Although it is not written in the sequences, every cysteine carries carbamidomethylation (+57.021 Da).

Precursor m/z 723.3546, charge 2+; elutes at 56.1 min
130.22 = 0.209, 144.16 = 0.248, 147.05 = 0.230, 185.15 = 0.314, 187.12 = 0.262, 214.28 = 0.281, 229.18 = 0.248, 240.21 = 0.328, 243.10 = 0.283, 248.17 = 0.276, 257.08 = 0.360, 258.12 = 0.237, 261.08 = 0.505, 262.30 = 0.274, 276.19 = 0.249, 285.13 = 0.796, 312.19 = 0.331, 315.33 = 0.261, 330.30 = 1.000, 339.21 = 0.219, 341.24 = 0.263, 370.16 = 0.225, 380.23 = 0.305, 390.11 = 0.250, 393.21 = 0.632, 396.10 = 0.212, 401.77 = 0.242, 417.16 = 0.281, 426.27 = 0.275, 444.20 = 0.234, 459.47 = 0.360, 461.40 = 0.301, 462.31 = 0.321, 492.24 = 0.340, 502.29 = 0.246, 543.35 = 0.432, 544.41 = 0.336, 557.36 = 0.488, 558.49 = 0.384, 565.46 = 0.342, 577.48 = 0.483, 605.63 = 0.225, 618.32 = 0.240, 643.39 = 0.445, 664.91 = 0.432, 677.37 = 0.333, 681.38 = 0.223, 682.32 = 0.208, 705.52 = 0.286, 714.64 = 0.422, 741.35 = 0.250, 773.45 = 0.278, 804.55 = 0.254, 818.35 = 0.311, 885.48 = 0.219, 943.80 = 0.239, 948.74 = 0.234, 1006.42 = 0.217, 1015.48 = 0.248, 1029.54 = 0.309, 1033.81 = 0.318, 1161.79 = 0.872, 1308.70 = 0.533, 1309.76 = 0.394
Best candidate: HFEELLTDNATR
Certainty: 0.99
Other contenders: none in contention
Modified residues: none; Precursor error: -0.0 ppm; Explained intensity: 29%; Cleavages seen: 6 of 11; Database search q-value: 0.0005; Protein: Polyphosphate kinase-2-related domain-containing protein (DR_0132, Q9RY20); Stretches of unproven order: T7-D8, N9-A10, T11-R12
Identified fragments: y(2) 276.19; y(4) 461.40; y(6) 677.37; y(6)^2 339.21; y(10) 1161.79; y(11) 1308.70; b(2) 285.13; b(4) 543.35; y(4)-17 444.20; y(7)-17 773.45; y(8)-18 885.48; y(9)-17 1015.48; a(2) 257.08; b(3)-18 or y(7)^2 396.10; p-18^2 714.64; y(11)+i 1309.76

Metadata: The peptides result from digestion with trypsin. Fragmentation: HCD. Fragment m/z values are accurate only to about 0.5.